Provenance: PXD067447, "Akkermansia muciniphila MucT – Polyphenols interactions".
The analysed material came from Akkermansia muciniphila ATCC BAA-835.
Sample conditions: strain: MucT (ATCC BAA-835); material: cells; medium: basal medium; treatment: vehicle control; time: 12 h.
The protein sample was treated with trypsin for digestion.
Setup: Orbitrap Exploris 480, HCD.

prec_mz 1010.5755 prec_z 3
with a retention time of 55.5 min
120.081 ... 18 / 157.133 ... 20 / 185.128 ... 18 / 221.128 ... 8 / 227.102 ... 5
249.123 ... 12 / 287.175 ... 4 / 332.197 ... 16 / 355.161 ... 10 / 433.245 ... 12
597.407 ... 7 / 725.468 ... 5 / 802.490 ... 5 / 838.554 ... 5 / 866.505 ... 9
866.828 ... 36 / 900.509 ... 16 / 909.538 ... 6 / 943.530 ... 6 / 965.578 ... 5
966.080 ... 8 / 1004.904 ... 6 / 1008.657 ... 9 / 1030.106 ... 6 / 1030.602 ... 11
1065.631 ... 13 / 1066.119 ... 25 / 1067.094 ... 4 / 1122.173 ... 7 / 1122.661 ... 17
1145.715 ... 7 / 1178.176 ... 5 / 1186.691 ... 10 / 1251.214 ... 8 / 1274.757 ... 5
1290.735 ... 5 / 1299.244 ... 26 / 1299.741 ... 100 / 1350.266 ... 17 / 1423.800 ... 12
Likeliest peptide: AIFTPEQLAELVDSIKEHGIIQPLIVR
Probability: 0.99
Alternatives: none
Elemental formula: C139H229N35O40 | Calculated monoisotopic mass: 3028.6961 Da | Precursor error: +2.8 ppm | Intensity explained: 38% | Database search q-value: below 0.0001 | From protein: ParB-like partition protein (Amuc_0133, B2ULT3) | Position in protein: 49-75 | Measured neutral mass: 3028.705 Da | Order not shown by the fragments: A1-I2, P5-A9, L11-K16, G19-I20, P23-R27
Peak identities:
120.081 ... 18 imm F / 157.133 ... 20 a(2) / 185.128 ... 18 b(2) / 221.128 ... 8 unknown / 227.102 ... 5 unknown
249.123 ... 12 unknown / 287.175 ... 4 unknown / 332.197 ... 16 b(3) / 355.161 ... 10 int. PEQ / 433.245 ... 12 b(4)
597.407 ... 7 y(5) / 725.468 ... 5 y(6) / 802.490 ... 5 unknown / 838.554 ... 5 y(7) / 866.505 ... 9 unknown
866.828 ... 36 unknown / 900.509 ... 16 unknown / 909.538 ... 6 unknown / 943.530 ... 6 unknown / 965.578 ... 5 y(17)++
966.080 ... 8 y(17)++ M+1 / 1004.904 ... 6 precursor-NH3+++ / 1008.657 ... 9 y(9) / 1030.106 ... 6 y(18)++ / 1030.602 ... 11 y(18)++ M+1
1065.631 ... 13 unknown / 1066.119 ... 25 unknown / 1067.094 ... 4 unknown / 1122.173 ... 7 unknown / 1122.661 ... 17 unknown
1145.715 ... 7 y(10) / 1178.176 ... 5 unknown / 1186.691 ... 10 unknown / 1251.214 ... 8 unknown / 1274.757 ... 5 y(11)
1290.735 ... 5 y(23)-NH3++ / 1299.244 ... 26 y(23)++ / 1299.741 ... 100 unknown / 1350.266 ... 17 unknown / 1423.800 ... 12 unknown